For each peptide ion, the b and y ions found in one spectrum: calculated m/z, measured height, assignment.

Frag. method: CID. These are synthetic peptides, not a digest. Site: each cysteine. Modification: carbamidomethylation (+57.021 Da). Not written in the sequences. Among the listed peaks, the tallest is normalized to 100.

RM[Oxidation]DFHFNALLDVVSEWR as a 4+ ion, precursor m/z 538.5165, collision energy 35
175.119 1 y1
181.103 1 y2++
210.089 1 b3++
235.104 2 b5+++
245.624 1 y3++
283.623 1 b4++
284.127 1 b6+++
289.140 8 y4++
304.144 1 b2
322.141 1 b7+++
338.674 16 y5++
352.153 1 b5++
361.198 10 y2
383.515 1 b9+++
388.208 3 y6++
419.171 3 b3
421.210 2 b10+++
445.722 2 y7++
459.552 5 b11+++
490.241 11 y3
518.227 4 b8++
554.608 7 b14+++
566.239 1 b4
574.769 10 b9++
577.273 55 y4
578.298 20 y14+++
594.325 1 y10++
597.623 1 b15+++
616.641 1 y15+++
631.311 4 b10++
651.346 1 y11++
659.649 3 b16+++
665.652 1 y16+++
676.341 19 y5
688.824 53 b11++
703.298 1 b5
724.880 2 y12++
738.359 100 b12++
775.410 1 y6
787.893 16 b13++
793.410 1 y13++
831.409 1 b14++
850.366 1 b6
890.437 1 y7
895.930 1 b15++
964.409 1 b7
1003.521 1 y8
1035.447 1 b8
1148.531 1 b9
1301.685 1 y11

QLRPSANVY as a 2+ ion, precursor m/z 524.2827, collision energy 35
182.081 6 y1
242.150 1 b2
248.156 1 b4++
281.150 3 y2
291.672 1 b5++
327.190 1 b6++
384.212 16 b7++
395.193 1 y3
398.251 4 b3
403.711 1 y7++
433.746 100 b8++
460.253 1 y8++
466.230 1 y4
553.262 1 y5
582.336 1 b5
650.314 4 y6
653.373 2 b6
767.416 11 b7
806.416 2 y7
866.484 9 b8
919.500 1 y8

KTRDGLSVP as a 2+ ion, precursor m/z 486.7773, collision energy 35
215.139 1 y2
230.150 1 b2
251.143 1 b4++
302.171 1 y3
336.195 2 b6++
372.206 1 y7++
379.711 2 b7++
386.251 1 b3
415.255 13 y4
422.730 2 y8++
429.246 100 b8++
472.277 2 y5
501.278 3 b4
558.299 1 b5
587.304 1 y6
671.383 4 b6
743.405 1 y7
758.416 1 b7
844.452 3 y8
857.484 19 b8

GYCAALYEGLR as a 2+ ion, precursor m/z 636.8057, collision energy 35
221.092 3 b2
288.203 11 y2
319.169 1 y5++
345.224 65 y3
381.123 33 b3
411.229 1 y7++
452.160 22 b4
474.267 61 y4
523.197 65 b5
526.763 100 y9++
608.295 44 y10++
750.414 85 y6
799.344 47 b7
821.452 66 y7
892.489 62 y8
928.387 43 b8
985.408 15 b9
1052.519 12 y9
1098.492 23 b10

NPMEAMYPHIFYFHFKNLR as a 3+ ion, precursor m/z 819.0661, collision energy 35
288.203 1 y2
339.208 1 y5++
343.143 7 b3
402.246 2 y3
472.186 9 b4
481.272 1 y7++
530.341 5 y4
536.223 2 b9++
543.223 10 b5
636.338 6 y9++
666.299 2 b11++
674.264 10 b6
677.409 6 y5
692.880 4 y10++
747.831 5 b12++
761.409 14 y11++
809.936 100 y12++
814.468 1 y6
837.327 5 b7
889.895 2 b14++
891.467 53 y13++
934.380 1 b8
956.988 55 y14++
961.537 4 y7
963.429 2 b15++
992.506 80 y15++
1027.476 4 b16++
1071.439 2 b9
1084.498 2 b17++
1124.600 4 y8
1141.040 3 b18++
1184.523 1 b10
1271.668 3 y9
1331.591 1 b11
1384.752 1 y10
1521.811 1 y11
1618.864 1 y12
1641.723 1 b13

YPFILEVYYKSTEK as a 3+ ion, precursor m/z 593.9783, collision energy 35
189.105 1 y3++
261.123 10 b2
276.155 1 y2
296.669 1 y5++
377.203 1 y3
378.200 2 y6++
408.192 4 b3
459.732 5 y7++
464.235 7 y4
509.266 54 y8++
521.276 4 b4
573.787 8 y9++
630.330 41 y10++
634.360 1 b5
686.872 29 y11++
702.366 1 b11++
752.890 1 b12++
755.393 7 y6
760.406 100 y12++
763.403 7 b6
808.932 57 y13++
817.411 2 b13++
862.471 5 b7
918.457 5 y7
1017.525 3 y8
1025.534 2 b8
1146.568 1 y9
1188.598 1 b9
1259.652 1 y10
1316.693 1 b10
1372.736 1 y11
1403.725 1 b11
1504.772 1 b12

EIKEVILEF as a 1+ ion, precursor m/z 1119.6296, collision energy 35
371.229 7 b3
408.213 1 y3
500.271 11 b4
521.297 1 y4
599.340 22 b5
620.365 1 y5
712.424 90 b6
749.408 1 y6
825.508 48 b7
877.503 13 y7
954.551 100 b8
990.587 7 y8

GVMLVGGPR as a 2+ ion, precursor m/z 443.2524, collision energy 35
157.097 4 b2
175.119 1 y1
193.611 1 y4++
243.145 10 y5++
272.172 5 y2
288.138 15 b3
299.687 1 y6++
329.193 33 y3
365.207 49 y7++
386.215 100 y4
401.222 33 b4
414.742 1 y8++
485.283 52 y5
500.290 77 b5
557.312 29 b6
598.367 26 y6
614.333 4 b7
711.386 1 b8
729.408 23 y7

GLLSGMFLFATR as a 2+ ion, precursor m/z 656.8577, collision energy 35
276.167 30 y2
284.197 19 b3
347.204 48 y3
371.229 19 b4
428.250 18 b5
443.236 2 y7++
471.747 3 y8++
494.272 100 y4
515.263 9 y9++
559.291 36 b6
571.805 67 y10++
607.356 55 y5
628.347 36 y11++
706.359 33 b7
754.425 72 y6
819.443 82 b8
885.465 36 y7
942.487 70 y8
966.512 48 b9
1029.519 93 y9
1037.549 42 b10
1138.597 21 b11
1142.603 12 y10

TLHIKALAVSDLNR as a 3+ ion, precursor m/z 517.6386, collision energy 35
175.119 4 y1
215.139 5 b2
233.145 1 b4++
259.140 1 y4++
289.162 5 y2
297.192 1 b5++
302.656 4 y5++
332.711 2 b6++
352.190 20 y6++
352.198 20 b3
387.709 2 y7++
389.253 14 b7++
402.246 38 y3
424.771 22 b8++
444.251 4 y8++
465.282 12 b4
474.305 45 b9++
479.769 5 y9++
517.273 1 y4
543.817 9 y10++
575.335 18 b11++
593.377 3 b5
600.359 28 y11++
604.305 100 y5
631.877 2 b12++
664.414 5 b6
668.888 80 y12++
688.898 3 b13++
703.373 26 y6
725.430 1 y13++
774.410 12 y7
777.498 8 b7
848.535 15 b8
887.495 2 y8
947.604 4 b9
958.532 2 y9
1034.636 1 b10
1086.627 2 y10
1149.663 1 b11
1199.711 1 y11

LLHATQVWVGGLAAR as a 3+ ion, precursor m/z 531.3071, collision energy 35
159.100 3 y3++
175.119 1 y1
215.642 1 y4++
218.139 1 b4++
227.175 1 b2
244.153 1 y5++
246.156 4 y2
272.664 1 y6++
317.193 9 y3
322.198 11 y7++
332.692 1 b6++
364.234 1 b3
382.227 5 b7++
415.238 12 y8++
430.277 4 y4
435.271 1 b4
464.772 2 y9++
475.266 38 b8++
487.299 22 y5
524.801 16 b9++
536.319 1 b5
544.320 100 y6
553.311 24 b10++
579.325 1 y11++
581.822 5 b11++
614.844 1 y12++
638.364 11 b12++
643.389 23 y7
664.378 3 b6
673.883 9 b13++
683.373 1 y13++
709.401 2 b14++
763.446 10 b7
829.468 5 y8
928.536 1 y9
949.525 12 b8
1048.594 1 b9
1105.615 1 b10
1162.637 1 b11

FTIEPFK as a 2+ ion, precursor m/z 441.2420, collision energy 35
147.113 1 y1
249.123 35 b2
294.181 1 y2
317.184 2 y5++
362.207 1 b3
367.708 1 y6++
391.234 10 y3
491.250 5 b4
520.277 13 y4
588.303 1 b5
633.361 100 y5
734.408 13 y6
735.371 6 b6